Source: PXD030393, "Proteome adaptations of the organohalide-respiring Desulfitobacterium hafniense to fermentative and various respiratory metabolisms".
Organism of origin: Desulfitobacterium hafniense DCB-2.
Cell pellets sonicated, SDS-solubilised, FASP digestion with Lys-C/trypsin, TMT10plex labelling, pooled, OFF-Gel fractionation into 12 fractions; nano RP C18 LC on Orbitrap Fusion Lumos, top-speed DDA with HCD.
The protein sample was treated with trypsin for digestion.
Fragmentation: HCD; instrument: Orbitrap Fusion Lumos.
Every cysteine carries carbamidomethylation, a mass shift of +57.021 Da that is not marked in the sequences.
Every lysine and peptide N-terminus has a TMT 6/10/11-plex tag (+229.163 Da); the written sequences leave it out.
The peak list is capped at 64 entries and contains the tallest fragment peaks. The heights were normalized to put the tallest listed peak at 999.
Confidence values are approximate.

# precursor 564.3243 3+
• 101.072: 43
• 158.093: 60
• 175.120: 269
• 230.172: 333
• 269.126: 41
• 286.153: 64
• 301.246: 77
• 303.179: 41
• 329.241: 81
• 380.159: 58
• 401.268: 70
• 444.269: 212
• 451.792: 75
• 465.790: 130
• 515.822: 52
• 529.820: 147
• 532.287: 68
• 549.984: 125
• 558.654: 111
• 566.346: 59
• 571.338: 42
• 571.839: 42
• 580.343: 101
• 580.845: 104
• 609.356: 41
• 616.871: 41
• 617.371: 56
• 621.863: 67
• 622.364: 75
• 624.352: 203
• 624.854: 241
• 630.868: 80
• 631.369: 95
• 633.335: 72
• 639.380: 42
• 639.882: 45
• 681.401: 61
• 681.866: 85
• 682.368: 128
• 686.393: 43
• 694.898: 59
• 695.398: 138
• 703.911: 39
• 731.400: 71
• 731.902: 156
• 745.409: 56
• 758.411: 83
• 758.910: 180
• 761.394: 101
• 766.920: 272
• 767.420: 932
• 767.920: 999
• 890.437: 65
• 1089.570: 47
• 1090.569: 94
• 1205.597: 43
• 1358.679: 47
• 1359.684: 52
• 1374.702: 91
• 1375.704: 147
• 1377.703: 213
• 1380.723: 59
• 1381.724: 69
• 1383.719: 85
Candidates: {"VDKEQTTQQR": "99%"}
Error: +5.6 ppm; Matched intensity: 41%; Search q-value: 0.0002; Protein match: Transcriptional regulator, TetR family (Dhaf_4628, B8FXM8); Position in protein: 2-11; Taxon: Desulfitobacterium hafniense; Order not shown by the fragments: none
Fragment assignments:
- y1, 175.120
- y2, 303.179
- y4, 532.287
- y5, 633.335
- y6, 761.394
- y7, 890.437
- y8²⁺, 624.352
- y9²⁺, 681.866
- b1, 329.241
- b2, 444.269
- b3²⁺, 401.268
- b4²⁺, 465.790
- b5²⁺, 529.820
- b6²⁺, 580.343
- b7²⁺, 630.868
- b8²⁺, 694.898
- y1-NH3, 158.093
- y2-NH3, 286.153
- b6-H2O²⁺, 571.338
- b7-H2O²⁺, 621.863
- a1, 301.246
- precursor-NH3³⁺, 558.654
- Q immonium, 101.072
- intact tag, 230.172
- b6-H2O²⁺ 13C, 571.839
- b6²⁺ 13C, 580.845
- b7-H2O²⁺ 13C, 622.364
- y8²⁺ 13C, 624.854
- b7²⁺ 13C, 631.369
- y9²⁺ 13C, 682.368